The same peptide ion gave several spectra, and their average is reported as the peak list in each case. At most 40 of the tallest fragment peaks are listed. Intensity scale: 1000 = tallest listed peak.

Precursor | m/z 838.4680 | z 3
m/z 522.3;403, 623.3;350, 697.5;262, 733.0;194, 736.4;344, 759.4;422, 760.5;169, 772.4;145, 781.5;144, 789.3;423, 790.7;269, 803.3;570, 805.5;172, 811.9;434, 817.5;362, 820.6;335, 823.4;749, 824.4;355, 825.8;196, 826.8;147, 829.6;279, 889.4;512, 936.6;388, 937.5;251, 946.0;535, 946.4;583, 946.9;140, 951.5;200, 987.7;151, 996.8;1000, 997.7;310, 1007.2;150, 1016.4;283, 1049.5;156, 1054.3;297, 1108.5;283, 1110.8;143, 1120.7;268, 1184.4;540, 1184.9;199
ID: GKLPVVDKDDNLVALLSLTDLM(ox)K
Estimated probability: 0.99
PTMs: oxidation on M22; Calculated monoisotopic mass: 2512.3822 Da; Explained intensity: 63%; Backbone bonds with an ion: 12 of 22; Taxon: Schizosaccharomyces pombe; Order not fixed by the main ion series: G1-L3, P4-D9, D10-V13
Interpreted peaks: 996.8 [b19++]; 823.4 [y7]; 946.4 [b18++]; 1184.4 [b22++]; 889.4 [b17++]; 789.3 [b15++]; 522.3 [y4]; 936.6 [y8]; 824.4 [y7 isotope]; 623.3 [y5]; 736.4 [y6]; 1054.3 [b20++]; 1108.5 [y20++]; 1120.7 [y10]; 697.5 [b13++]; 937.5 [y8 isotope]; 951.5 [y17-H2O++]; 733.0 [b14++]; 805.5 [y7-H2O]; 1049.5 [y9 or b10-H2O]; 987.7 [b19-H2O++]; 772.4 [y14-H2O++]; 781.5 [y14++]; 1110.8 [b21++]

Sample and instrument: The sample was prepared from Schizosaccharomyces pombe. Fragmentation | CID. Expect fragment mass errors of up to 0.5 m/z.